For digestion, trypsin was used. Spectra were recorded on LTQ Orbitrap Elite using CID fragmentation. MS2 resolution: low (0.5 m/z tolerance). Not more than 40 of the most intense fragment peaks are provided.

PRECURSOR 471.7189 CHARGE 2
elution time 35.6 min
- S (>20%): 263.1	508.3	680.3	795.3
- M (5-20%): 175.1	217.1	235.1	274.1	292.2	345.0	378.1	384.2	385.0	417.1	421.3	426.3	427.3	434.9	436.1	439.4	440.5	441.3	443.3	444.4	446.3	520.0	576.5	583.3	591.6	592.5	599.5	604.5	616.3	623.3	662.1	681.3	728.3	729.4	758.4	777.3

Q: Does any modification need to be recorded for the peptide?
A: None to report.

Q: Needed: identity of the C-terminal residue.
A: Arginine [R].

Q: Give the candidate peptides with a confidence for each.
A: FDGDSFVR
Estimated confidence: near certain

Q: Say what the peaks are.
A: y1 at 175.1 | y2 at 274.1 | y3 at 421.3 | y4 at 508.3 | y5 at 623.3 | y6 at 680.3 | y7 at 795.3 | b2 at 263.1 | y7-H2O at 777.3 | b4-H2O at 417.1 | a2 at 235.1 | a3 at 292.2 | y6+i at 681.3

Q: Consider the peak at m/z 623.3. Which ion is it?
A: At m/z 623.3 the ion is y5, which denotes the last 5 residues (DSFVR), charge 1+.